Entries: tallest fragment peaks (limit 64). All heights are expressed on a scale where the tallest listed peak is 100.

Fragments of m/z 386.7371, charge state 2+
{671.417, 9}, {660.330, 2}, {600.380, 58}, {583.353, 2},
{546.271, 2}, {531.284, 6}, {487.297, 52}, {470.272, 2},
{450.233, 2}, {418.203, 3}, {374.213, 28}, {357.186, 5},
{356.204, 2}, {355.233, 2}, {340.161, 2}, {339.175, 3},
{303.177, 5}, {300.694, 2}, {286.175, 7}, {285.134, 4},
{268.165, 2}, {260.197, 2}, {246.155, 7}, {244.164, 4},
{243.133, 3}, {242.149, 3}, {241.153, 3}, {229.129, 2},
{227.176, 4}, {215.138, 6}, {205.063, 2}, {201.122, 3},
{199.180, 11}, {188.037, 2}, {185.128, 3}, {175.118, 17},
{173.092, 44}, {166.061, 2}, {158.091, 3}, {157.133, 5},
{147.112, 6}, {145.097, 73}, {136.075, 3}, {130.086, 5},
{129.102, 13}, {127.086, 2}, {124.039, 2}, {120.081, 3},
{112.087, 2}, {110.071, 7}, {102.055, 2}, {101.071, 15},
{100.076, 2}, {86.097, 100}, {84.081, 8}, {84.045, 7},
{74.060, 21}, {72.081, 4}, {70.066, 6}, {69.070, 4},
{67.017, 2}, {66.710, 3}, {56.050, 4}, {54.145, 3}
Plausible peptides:
1) TALLQAR (90%)
Modifications: none
Molecular formula: C33H61N11O10
Intensity explained: 79%
Bond coverage: 6 of 6
Marked peaks: 74.06: a1 | 84.05: Q-NH3 immonium | 86.10: L/I immonium | 101.07: Q immonium | 112.09: R-NH3 immonium | 145.10: a2 | 157.13: internal AL-CO | 158.09: y1-NH3 | 173.09: b2 | 175.12: y1 | 185.13: internal AL | 199.18: internal LL-CO | 227.18: internal LL | 229.13: y2-NH3 | 242.15: internal LQ | 246.16: y2 | 268.17: b3-H2O | 286.18: b3 | 300.69: y5^2+ | 355.23: internal LLQ | 356.20: y3-H2O | 357.19: y3-NH3 | 374.21: y3 | 470.27: y4-NH3 | 487.30: y4 | 583.35: y5-NH3 | 600.38: y5 | 671.42: y6

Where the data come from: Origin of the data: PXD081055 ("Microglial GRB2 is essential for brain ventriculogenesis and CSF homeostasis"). The material is from Mus musculus. Sample conditions: material: whole brain; genotype: microglia-specific Grb2 knockout (Cx3cr1-Cre Grb2 fl/fl); health: hydrocephalus. Enzyme used for proteolysis: trypsin. Fragment spectra were generated by HCD and measured on Q Exactive Plus.